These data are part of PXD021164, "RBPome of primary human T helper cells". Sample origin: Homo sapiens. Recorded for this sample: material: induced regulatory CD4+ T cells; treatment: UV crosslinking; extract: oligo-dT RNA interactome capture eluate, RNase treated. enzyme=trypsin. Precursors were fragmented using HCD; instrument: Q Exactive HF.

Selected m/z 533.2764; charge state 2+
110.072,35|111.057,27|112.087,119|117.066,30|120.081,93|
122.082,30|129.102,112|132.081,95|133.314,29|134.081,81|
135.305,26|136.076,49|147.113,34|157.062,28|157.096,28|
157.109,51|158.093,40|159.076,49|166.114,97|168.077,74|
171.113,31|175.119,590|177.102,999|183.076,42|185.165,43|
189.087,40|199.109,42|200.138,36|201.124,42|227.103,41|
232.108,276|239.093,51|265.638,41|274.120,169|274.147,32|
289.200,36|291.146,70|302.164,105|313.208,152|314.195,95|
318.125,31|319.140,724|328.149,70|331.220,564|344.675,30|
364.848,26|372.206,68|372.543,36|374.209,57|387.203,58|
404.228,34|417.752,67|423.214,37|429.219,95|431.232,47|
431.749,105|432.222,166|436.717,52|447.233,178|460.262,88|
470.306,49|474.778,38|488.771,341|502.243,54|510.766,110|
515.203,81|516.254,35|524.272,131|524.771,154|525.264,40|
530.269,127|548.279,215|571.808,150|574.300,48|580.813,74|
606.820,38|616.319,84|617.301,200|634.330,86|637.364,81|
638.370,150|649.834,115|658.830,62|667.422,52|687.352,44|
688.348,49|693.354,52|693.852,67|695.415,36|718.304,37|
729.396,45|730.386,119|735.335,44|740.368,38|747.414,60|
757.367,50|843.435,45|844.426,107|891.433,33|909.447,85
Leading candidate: [+57.0215]-FNISTDRR 90%
Mods: carbamidomethylation on the N-terminus
Elemental formula: C44H72N16O15
Mass error: +1.8 ppm
Share of listed intensity explained: 53%
Cleavages seen: 6 of 7
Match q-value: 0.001
From protein: Cold shock domain-containing protein E1 (CSDE1, O75534)
Position in protein: 318-325
Residues the ladder does not order: T5-D6
Peak annotations: 112.09 immonium R-NH3, 120.08 immonium F, 157.11 y1-H2O, 158.09 y1-NH3, 175.12 y1, 177.10 a1, 189.09 ST internal, 201.12 IS internal, 265.64 y4-NH3++, 274.15 y4++, 291.15 a2, 313.21 y2-H2O, 314.20 y2-NH3, 319.14 b2, 331.22 y2, 374.21 y6++, 404.23 a3, 429.22 y3-NH3, 431.23 y7++, 432.22 b3, 524.27 precursor-H2O++, 524.77 precursor-NH3++, 530.27 y4-NH3, 616.32 y5-H2O, 617.30 y5-NH3, 634.33 y5, 718.30 b6-NH3, 729.40 y6-H2O, 730.39 y6-NH3, 735.34 b6, 747.41 y6, 843.44 y7-H2O, 844.43 y7-NH3, 891.43 b7